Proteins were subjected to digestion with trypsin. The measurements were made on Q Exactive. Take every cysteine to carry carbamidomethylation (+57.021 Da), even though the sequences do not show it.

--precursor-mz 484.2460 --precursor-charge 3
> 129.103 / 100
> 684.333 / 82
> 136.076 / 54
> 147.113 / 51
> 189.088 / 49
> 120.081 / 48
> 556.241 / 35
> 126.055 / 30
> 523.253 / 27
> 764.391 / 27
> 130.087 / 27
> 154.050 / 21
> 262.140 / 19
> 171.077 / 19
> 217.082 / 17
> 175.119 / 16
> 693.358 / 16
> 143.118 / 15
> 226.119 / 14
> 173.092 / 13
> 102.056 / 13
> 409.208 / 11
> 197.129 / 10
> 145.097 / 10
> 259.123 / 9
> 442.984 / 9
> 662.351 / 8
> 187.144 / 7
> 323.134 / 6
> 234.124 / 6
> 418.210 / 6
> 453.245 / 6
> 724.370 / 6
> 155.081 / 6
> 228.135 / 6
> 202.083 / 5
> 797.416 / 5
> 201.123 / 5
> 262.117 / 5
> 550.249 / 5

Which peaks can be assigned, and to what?
147.113 (y(1)), 262.140 (y(2)), 409.208 (y(3)), 523.253 (y(4)), 693.358 (y(6)), 764.391 (y(7)), 217.082 (b(2)), 129.103 (y(1)-H2O), 130.087 (y(1)-NH3), 556.241 (b(5)-H2O), 189.088 (a(2)), 102.056 (imm(E)), 120.081 (imm(F))

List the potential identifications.
SENDKLAGINFDK
Confidence in the match: very strong, 99%
Could also be: n/a

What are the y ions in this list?
y1, y2, y3, y4, y6 and y7.

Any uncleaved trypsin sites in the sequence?
Total missed: 1 (after K5).